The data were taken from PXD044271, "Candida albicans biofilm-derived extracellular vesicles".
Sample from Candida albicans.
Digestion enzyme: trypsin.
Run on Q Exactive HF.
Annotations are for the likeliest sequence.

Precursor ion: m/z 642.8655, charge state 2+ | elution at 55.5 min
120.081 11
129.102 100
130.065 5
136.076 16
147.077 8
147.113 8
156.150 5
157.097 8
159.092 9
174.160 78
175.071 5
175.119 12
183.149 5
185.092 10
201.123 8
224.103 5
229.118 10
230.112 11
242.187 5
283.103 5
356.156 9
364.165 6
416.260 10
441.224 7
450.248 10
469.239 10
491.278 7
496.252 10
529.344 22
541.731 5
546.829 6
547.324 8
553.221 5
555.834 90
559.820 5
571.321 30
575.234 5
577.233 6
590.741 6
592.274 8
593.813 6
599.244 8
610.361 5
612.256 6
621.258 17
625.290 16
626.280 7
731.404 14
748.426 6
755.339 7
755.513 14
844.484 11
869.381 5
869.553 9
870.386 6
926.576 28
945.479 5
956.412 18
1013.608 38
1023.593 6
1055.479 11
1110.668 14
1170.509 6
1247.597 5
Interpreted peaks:
mz,ion
175.12,y1 +R
416.26,y3 +QL
529.34,y4 +L
755.51,y6 +II
869.55,y7 +N
926.58,y8 +G
1013.61,y9 +S
1110.67,y10 +P
555.83,y10(2+)
175.07,b2 +SS
546.83,y10-H2O(2+)
547.32,y10-NH3(2+)
625.29,b7-H2O
626.28,b7-NH3
147.08,a2
356.16,int PSGN
469.24,int PSGNI
ID: SSPSGNIILQLR (confidence 99%)
Elemental formula: C55H97N17O18; Calculated monoisotopic mass: 1283.7197 Da; Precursor error: -2.6 ppm; Matched intensity: 36%; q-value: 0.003; Organism: Candida albicans; Precursor neutral mass: 1283.716 Da; Residues the ladder does not order: Q10-L11